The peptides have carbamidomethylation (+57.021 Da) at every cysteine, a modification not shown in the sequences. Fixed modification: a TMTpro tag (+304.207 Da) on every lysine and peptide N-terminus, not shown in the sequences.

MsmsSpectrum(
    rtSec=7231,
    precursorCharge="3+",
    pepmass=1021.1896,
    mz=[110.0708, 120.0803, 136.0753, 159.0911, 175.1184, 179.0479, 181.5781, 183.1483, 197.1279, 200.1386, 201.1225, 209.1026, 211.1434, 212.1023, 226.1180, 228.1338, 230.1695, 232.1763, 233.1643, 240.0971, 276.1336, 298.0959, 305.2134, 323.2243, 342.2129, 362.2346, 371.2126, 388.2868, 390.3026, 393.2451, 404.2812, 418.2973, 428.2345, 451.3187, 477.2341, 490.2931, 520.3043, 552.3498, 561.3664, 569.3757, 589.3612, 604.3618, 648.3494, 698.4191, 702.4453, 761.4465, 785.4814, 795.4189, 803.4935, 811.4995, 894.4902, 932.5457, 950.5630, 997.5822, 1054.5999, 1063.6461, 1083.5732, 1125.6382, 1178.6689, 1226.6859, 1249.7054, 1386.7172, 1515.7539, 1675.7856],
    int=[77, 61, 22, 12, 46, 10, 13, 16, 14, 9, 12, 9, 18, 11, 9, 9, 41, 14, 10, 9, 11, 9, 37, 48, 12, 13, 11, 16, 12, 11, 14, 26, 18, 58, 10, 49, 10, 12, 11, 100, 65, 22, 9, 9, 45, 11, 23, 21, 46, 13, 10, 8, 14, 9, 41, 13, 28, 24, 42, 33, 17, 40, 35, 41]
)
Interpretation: GQVITFLDAHCECTAGWLEPLLAR
Reliability: 0.99
Modified residues: only the fixed ones | Elemental formula: C130[13C]7H214N34[15N]2O39S2 | Share of listed intensity explained: 67% | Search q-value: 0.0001 | Taxon: Mus musculus
Ions assigned:
569.3757 → y_5+
110.0708 → imm(H)
589.3612 → b_3+
120.0803 → imm(F)
490.2931 → b_2+
803.4935 → b_5+
175.1184 → y_1+
702.4453 → b_4+
1178.6689 → b_8+
1054.5999 → y_9+
1675.7856 → y_14+
1386.7172 → y_12+
305.2134 → intact tag
1515.7539 → y_13+
1226.6859 → y_11+
1125.6382 → y_10+
785.4814 → b_5-H2O+
211.1434 → int PL
1249.7054 → b_9+
183.1483 → int PL-CO
950.5630 → b_6+
1063.6461 → b_7+
811.4995 → y_7+
362.2346 → b_1+
159.0911 → imm(W)
552.3498 → y_5-NH3+
342.2129 → y_3-NH3+
561.3664 → a_3+
477.2341 → int TFLD
997.5822 → y_8+
298.0959 → int HC
200.1386 → int QV-CO
228.1338 → int QV
209.1026 → int AH
698.4191 → y_6+
932.5457 → b_6-H2O+

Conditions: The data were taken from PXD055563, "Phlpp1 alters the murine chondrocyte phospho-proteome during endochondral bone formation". Organism(s): Mus musculus. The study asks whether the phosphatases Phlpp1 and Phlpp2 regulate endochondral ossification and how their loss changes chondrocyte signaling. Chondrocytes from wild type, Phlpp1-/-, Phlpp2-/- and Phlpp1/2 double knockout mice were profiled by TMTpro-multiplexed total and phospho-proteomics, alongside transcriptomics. The sample: material: chondrocytes; extract: total protein (unenriched); fraction: 11. Digestion enzyme: trypsin. Instrument used: Orbitrap Fusion Lumos.